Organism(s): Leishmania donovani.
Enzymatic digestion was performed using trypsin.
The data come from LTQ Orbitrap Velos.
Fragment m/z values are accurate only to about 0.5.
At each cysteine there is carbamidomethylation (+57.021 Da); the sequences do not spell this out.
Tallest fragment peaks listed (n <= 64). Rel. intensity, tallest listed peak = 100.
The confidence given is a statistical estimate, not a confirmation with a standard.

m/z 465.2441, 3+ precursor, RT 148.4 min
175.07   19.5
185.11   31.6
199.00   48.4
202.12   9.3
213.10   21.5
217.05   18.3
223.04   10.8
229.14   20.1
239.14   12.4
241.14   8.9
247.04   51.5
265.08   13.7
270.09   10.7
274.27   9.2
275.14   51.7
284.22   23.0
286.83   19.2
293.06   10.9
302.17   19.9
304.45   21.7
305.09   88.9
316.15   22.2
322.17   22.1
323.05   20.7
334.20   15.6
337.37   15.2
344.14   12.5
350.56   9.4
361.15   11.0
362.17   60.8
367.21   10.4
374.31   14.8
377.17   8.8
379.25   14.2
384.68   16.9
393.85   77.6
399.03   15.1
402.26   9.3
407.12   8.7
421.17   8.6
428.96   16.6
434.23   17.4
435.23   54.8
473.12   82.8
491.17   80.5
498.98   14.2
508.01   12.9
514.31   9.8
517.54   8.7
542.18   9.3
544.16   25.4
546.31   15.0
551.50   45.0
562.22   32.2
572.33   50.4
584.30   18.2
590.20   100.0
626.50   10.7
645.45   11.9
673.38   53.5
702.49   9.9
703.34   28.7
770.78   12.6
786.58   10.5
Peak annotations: {"175.07": "y(1)", "265.08": "a(2)", "275.14": "b(2)-H2O", "293.06": "b(2)", "305.09": "b(5)^2", "322.17": "y(2)", "337.37": "y(5)^2", "361.15": "b(6)^2", "362.17": "b(3)-H2O or y(9)-H2O^3", "393.85": "y(6)^2", "435.23": "y(3)", "491.17": "b(4)-H2O", "508.01": "y(8)^2", "551.50": "y(9)^2", "572.33": "y(4)", "673.38": "y(5)", "786.58": "y(6)"}
Call: EYSEVLTHLFR
Reliability: 99%
Modifications: none; Molecular formula: C64H96N16O19; Calculated monoisotopic mass: 1392.7038 Da; Error: +4.8 ppm; Intensity explained: 42%; Backbone bonds with an ion: 8 of 10; Order not shown by the fragments: E1-Y2, E4-V5